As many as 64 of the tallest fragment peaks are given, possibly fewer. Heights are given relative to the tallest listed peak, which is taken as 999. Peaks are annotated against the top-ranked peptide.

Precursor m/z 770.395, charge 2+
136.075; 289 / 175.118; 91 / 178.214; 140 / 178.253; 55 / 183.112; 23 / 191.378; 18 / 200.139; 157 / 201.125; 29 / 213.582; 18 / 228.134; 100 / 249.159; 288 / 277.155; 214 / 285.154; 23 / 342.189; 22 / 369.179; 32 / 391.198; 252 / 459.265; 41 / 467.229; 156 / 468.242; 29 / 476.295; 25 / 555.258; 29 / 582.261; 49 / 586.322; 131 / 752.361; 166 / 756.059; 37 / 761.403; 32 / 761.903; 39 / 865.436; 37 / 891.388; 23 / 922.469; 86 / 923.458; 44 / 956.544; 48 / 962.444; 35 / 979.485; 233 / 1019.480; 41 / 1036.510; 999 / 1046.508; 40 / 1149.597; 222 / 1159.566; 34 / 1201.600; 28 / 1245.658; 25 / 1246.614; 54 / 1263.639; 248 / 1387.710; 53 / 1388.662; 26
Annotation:
136.075	imm(Y)
175.118	y1
200.139	LN-CO internal
228.134	LN internal
249.159	a2
277.155	b2
391.198	b3
467.229	y3
582.261	y4
752.361	y6
761.403	precursor-H2O++
761.903	precursor-H2O++ isotope
865.436	y7
922.469	y8
962.444	y9-NH3
979.485	y9
1019.480	y10-NH3
1036.510	y10
1149.597	y11
1246.614	y12-NH3
1263.639	y12
Hits: {"YLNIGGGLGIDYER": "99%"}
PTMs: none
Molecular formula: C69H106N18O22
Theoretical neutral mass: 1538.7729 Da
Explained intensity: 80%
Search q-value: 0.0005
Residues whose order the peaks leave open: Y1-L2, G9-I10, Y12-E13

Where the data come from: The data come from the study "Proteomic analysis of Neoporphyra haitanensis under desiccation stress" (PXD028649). Sample source (organism): Pyropia haitanensis. Conditions of this sample: material: thalli; treatment: desiccation to 5% relative water content. Proteolysis was carried out with trypsin. The instrument in this experiment was Orbitrap Fusion Lumos; ions were fragmented by HCD.